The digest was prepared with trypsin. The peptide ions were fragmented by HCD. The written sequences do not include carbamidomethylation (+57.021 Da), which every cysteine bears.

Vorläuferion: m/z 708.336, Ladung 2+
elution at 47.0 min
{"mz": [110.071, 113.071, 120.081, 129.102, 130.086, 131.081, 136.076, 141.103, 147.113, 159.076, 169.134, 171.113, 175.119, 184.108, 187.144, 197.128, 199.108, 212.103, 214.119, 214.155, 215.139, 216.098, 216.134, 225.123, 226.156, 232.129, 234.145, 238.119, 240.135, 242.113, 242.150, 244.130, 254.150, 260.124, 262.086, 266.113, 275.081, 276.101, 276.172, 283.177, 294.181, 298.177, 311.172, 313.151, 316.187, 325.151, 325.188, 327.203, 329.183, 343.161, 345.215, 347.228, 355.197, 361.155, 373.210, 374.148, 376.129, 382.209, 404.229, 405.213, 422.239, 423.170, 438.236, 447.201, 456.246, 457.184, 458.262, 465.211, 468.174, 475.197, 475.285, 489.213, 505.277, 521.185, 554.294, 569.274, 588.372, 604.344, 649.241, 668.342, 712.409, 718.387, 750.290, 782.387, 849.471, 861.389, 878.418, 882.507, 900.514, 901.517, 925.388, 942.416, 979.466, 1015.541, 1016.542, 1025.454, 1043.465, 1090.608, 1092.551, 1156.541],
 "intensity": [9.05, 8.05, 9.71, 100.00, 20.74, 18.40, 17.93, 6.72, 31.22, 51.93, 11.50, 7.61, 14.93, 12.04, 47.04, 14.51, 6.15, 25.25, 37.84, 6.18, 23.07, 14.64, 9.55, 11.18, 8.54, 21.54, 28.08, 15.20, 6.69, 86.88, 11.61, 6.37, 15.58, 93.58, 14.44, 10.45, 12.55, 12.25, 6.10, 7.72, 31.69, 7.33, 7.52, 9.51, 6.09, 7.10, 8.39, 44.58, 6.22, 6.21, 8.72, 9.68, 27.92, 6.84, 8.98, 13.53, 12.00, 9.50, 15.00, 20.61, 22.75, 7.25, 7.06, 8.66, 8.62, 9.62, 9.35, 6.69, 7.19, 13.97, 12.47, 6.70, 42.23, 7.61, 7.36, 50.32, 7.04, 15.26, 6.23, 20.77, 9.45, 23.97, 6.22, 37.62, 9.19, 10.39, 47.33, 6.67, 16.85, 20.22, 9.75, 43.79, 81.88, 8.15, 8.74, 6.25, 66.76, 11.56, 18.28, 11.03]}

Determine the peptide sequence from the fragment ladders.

Charge 2+ and m/z 708.336 put the neutral mass of the precursor at 1414.657 Da.

y ions in order from the C-terminus, measured from water plus a proton (19.018):
y1 147.113: +128.095 = K
y2 294.181: +147.068 = F
y3 422.239: +128.058 = Q
y4 569.274: +147.035 = M(+15.99)
y5 668.342: +99.068 = V
y6 782.387: +114.045 = N
y7 942.416: +160.029 = C(+57.02)
y8 1043.465: +101.049 = T
y9 1156.541: +113.076 = L/I
MH+ - last y ion: 259.12 = tentatively K + M, order unknown

b series, reading in from the N-terminus, initial value a proton (1.007):
b2 159.076: +158.069 = tentatively A + S, or G + T, order unknown
b3 260.124: +101.048 = T
b4 373.210: +113.086 = L/I

Combined: <158.069>TLTCNVM(ox)QFK. These steps give only the mass of each gap. Read L as L or I.

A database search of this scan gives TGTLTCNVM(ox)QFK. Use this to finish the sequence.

Gap 158.069 -> TG (158.069)
Whole peptide: calculated 1414.658 Da, measured 1414.657.

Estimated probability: 99%
Ion assignments:
120.081	imm(F)
129.102	y1-H2O
130.086	y1-NH3
131.081	a2
147.113	y1
159.076	b2
232.129	a3
242.113	b3-H2O
260.124	b3
276.172	y2-H2O
294.181	y2
298.177	int TLT-H2O
316.187	int TLT
345.215	a4
355.197	b4-H2O
361.155	int NVM(ox)
373.210	b4
374.148	int CNV
376.129	int TCN
404.229	y3-H2O
405.213	y3-NH3
422.239	y3
423.170	int M(ox)QF
456.246	b5-H2O
475.197	int TCNV
489.213	int LTCN
505.277	y4-CH4SO
521.185	int CNVM(ox)
569.274	y4
604.344	y5-CH4SO
668.342	y5
718.387	y6-CH4SO
782.387	y6
878.418	y7-CH4SO
925.388	y7-NH3
942.416	y7
979.466	y8-CH4SO
1025.454	y8-H2O
1043.465	y8
1092.551	y9-CH4SO
1156.541	y9